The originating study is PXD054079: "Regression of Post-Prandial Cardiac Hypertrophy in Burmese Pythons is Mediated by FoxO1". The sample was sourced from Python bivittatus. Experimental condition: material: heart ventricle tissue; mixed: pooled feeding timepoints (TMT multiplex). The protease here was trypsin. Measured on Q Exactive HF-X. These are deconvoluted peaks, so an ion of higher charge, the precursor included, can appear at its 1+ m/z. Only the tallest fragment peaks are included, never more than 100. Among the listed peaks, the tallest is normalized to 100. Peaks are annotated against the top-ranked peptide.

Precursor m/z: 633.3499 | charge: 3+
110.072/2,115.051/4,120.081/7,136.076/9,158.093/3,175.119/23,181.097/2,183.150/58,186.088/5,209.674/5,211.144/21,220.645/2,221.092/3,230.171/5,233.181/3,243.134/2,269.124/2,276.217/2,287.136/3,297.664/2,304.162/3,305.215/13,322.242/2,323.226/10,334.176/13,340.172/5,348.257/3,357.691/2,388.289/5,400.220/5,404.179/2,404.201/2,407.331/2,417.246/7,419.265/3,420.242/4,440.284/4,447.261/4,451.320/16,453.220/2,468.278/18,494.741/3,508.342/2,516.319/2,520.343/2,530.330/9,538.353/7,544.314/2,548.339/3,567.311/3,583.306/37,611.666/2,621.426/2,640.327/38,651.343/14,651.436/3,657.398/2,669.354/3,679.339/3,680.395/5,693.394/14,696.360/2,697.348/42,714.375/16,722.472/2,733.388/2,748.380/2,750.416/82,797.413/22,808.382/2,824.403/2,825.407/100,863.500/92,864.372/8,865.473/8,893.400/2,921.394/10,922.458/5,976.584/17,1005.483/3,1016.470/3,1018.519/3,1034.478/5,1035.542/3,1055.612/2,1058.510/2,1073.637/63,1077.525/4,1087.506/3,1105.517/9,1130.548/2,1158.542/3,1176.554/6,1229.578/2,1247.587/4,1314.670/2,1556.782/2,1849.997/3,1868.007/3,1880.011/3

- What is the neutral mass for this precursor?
  1897.028 Da [(m/z − 1.00728) × 3].

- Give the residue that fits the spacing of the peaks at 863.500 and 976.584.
  Taking the difference yields 113.084, in agreement with leucine or isoleucine (L/I), residue mass 113.084.

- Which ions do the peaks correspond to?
  115.051,GG internal
136.076,Y immonium
158.093,y1-NH3
175.119,y1
183.150,PI-CO internal
186.088,GQ internal
211.144,PI internal
221.092,GY internal
243.134,LE internal
287.136,y2-NH3
304.162,y2
305.215,whole tag
334.176,LGY internal
400.220,y3-NH3
417.246,y3
420.242,y11+++
440.284,a1
447.261,ILGY internal
468.278,b1
530.330,y4
544.314,PILGY internal
583.306,b2
640.327,b3
657.398,PILGYI internal
669.354,a4
679.339,b4-H2O
693.394,y5
697.348,b4
733.388,y6-NH3
750.416,y6
797.413,a5
808.382,b5-NH3
825.407,b5
863.500,y7
922.458,b6
976.584,y8
1018.519,b7-NH3
1035.542,b7
1073.637,y9

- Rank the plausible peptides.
  (+304.21)-YDGGQPILGYILER, 0.99